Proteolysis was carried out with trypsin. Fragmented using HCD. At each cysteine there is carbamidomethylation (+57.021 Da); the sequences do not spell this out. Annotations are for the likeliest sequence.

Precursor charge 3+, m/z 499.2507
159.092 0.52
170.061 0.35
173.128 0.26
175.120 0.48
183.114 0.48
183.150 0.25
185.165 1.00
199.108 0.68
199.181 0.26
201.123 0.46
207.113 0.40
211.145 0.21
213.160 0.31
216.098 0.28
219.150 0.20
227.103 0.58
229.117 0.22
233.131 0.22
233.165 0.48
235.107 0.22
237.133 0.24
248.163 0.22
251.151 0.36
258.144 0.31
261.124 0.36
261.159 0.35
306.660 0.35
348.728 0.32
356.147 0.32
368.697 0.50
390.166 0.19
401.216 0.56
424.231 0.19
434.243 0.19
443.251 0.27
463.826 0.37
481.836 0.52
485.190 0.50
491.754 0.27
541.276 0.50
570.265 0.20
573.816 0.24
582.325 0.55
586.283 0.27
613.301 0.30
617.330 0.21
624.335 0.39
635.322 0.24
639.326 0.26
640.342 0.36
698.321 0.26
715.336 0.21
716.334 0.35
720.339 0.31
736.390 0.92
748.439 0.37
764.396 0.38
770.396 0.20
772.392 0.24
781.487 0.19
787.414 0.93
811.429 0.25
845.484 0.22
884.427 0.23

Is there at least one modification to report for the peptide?
None to report.

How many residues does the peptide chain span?
Residues: 12.

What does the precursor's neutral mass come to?
Using (m/z − 1.00728) × 3, the mass is 1494.730 Da.

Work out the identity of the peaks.
y6 736.390, a2 199.108, b2 227.103, b4 485.190, y6^2 368.697, b3 356.147, y5 639.326, y10^2 635.322, y2 248.163, y7-NH3^2 424.231

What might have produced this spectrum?
PEEEFKPYEVTK
Confidence: confident, 99%

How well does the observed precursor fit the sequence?
From the calculated m/z, 499.2487, an error of +4.0 ppm follows.